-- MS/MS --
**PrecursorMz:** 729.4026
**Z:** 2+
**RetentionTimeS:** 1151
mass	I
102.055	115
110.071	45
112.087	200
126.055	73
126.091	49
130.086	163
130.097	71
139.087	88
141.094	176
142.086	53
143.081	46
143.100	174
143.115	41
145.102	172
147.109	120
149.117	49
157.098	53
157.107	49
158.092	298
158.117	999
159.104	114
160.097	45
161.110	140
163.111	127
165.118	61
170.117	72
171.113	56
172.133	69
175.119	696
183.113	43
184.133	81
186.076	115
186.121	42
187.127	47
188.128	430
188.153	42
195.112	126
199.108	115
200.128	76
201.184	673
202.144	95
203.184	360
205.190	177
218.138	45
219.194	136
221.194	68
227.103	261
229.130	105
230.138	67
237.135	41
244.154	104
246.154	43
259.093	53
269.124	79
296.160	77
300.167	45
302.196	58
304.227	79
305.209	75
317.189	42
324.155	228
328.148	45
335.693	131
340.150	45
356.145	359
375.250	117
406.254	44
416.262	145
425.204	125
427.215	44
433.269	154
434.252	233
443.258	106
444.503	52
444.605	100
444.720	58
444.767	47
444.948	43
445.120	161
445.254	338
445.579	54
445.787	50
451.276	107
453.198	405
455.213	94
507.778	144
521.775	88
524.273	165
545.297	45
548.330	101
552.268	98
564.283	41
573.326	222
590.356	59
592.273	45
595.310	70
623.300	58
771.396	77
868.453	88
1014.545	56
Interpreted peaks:
102.055  immonium E
112.087  immonium R-NH3
157.107  y1-H2O
158.092  y1-NH3
175.119  y1
229.130  y2-NH3
246.154  y2
300.167  y3-NH3
305.209  cleaved tag
317.189  y3
406.254  a1
416.262  y4
434.252  b1
521.775  b6(2+)
545.297  y5
573.326  b2-NH3
590.356  b2
771.396  y7
868.453  y8
Best hit: (+304.21)-ERPPEEVAAR
Probability correct: 99%
Modified residues: an iTRAQ 8-plex tag on the N-terminus; Mass error: -2.4 ppm; Share of listed intensity explained: 21%; Bonds covered: 8 of 9; Precursor neutral mass: 1456.791 Da

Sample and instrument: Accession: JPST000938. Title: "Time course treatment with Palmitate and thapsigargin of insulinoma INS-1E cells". Source species: Rattus rattus. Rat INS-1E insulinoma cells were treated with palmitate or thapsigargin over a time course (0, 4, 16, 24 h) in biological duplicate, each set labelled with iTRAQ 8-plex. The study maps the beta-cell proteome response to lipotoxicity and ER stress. Experimental condition: material: INS-1E insulinoma cells; strain: INS-1E. The digestion used trypsin. These are HCD spectra acquired on LTQ Orbitrap Velos.